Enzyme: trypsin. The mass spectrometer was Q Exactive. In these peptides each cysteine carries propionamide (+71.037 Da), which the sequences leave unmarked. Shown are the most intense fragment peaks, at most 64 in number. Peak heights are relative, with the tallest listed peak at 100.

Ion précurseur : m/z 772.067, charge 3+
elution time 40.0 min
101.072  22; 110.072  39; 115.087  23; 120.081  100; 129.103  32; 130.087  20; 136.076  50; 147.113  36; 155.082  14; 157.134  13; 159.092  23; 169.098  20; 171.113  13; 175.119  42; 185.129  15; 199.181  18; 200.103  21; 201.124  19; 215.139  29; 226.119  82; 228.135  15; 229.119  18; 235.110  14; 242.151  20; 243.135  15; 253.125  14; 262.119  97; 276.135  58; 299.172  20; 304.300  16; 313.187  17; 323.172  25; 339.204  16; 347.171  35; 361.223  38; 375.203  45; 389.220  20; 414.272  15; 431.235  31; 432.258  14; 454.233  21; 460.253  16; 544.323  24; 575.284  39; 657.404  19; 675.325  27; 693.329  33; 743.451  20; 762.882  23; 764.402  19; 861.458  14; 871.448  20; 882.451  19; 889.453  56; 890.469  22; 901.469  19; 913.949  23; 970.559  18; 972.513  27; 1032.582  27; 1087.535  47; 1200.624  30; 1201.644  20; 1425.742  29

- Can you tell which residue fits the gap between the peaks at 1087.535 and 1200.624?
  The difference is 113.089, which corresponds to leucine or isoleucine (L/I), residue mass 113.084.

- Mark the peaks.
  Imm-Q 101.072
Imm-H 110.072
y1 175.119
int AAG 200.103
a2 215.139
b2 243.135
int LAAG 313.187
int PQI 339.204
b7^2 347.171
y3 431.235
int PQID 454.233
y4 544.323
y5 657.404
b7-H2O 675.325
b7 693.329
b15-H2O^2 762.882
a9 861.458
b9-H2O 871.448
b9 889.453
y7 901.469
y8 972.513
y9 1087.535
y10 1200.624
y12 1425.742

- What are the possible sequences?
  1. ELAAGHNPVPQIDAEDILQQR (prob. 0.99)

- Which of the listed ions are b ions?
  b2, b7 and b9.

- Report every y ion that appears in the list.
  y1, y3, y4, y5, y7, y8, y9, y10 and y12.